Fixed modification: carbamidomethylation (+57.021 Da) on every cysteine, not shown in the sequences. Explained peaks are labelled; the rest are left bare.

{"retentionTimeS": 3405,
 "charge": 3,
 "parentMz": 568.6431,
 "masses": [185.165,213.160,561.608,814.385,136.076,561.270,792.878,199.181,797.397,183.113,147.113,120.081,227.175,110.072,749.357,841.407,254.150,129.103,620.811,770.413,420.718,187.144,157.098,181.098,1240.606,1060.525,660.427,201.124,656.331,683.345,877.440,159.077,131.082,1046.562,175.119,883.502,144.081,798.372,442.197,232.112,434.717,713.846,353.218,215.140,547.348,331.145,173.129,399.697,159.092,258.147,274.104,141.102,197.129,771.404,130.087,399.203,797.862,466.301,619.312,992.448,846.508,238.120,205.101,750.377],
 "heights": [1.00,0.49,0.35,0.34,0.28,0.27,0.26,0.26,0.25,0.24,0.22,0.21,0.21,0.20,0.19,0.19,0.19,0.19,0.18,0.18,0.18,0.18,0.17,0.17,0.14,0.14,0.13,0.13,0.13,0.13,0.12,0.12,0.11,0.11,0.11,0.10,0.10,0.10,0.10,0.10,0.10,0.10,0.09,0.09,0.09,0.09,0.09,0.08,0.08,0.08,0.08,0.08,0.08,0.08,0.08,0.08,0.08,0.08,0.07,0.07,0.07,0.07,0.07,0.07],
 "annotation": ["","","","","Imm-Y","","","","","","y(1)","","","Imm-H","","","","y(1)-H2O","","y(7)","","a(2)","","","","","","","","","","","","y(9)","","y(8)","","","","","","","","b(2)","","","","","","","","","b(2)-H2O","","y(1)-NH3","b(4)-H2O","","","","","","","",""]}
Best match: LTMAQLYLTQGHVTK [0.90]
Modifications: none
Calculated monoisotopic mass: 1702.9076 Da
Matched intensity: 18%
Protein: Signal recognition particle subunit SRP72 (srp72, A0AC58H971)
Protein positions: 374-388
Species: Danio rerio
Order taken from the database: L1-T2, M3-L6, T9-T14

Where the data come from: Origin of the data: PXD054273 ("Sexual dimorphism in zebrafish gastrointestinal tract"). The sample originates from Danio rerio. Experimental condition: material: gastrointestinal tract. The proteins were cleaved with trypsin. Instrument = Q Exactive HF; fragmentation = HCD.